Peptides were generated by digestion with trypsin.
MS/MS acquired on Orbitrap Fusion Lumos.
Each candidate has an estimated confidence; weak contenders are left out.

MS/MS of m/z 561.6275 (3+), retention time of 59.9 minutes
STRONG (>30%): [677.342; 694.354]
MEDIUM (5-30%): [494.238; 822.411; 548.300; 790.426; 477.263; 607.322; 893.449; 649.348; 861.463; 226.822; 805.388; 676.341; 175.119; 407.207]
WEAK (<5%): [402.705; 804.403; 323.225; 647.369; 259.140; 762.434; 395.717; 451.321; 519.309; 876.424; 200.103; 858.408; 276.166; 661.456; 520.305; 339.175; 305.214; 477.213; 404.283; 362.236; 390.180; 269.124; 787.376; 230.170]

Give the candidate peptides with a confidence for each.
[TMTpro]-GDAELAQSISMTR - 0.99

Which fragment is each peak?
175.119 = y1 | 200.103 = AQ internal | 259.140 = y2-NH3 | 276.166 = y2 | 305.214 = intact tag | 362.236 = b1 | 390.180 = y3-NH3 | 402.705 = y7-H2O++ | 407.207 = y3 | 477.213 = y4-NH3 | 477.263 = b2 | 494.238 = y4 | 520.305 = a3 | 548.300 = b3 | 607.322 = y5 | 649.348 = a4 | 676.341 = y6-H2O | 677.342 = b4 | 694.354 = y6 | 762.434 = a5 | 790.426 = b5 | 804.403 = y7-H2O | 805.388 = y7-NH3 | 822.411 = y7 | 861.463 = b6 | 876.424 = y8-NH3 | 893.449 = y8

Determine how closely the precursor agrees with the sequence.
The computed m/z is 561.6283; the error is therefore -1.4 ppm.

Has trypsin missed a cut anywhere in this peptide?
Count: 0.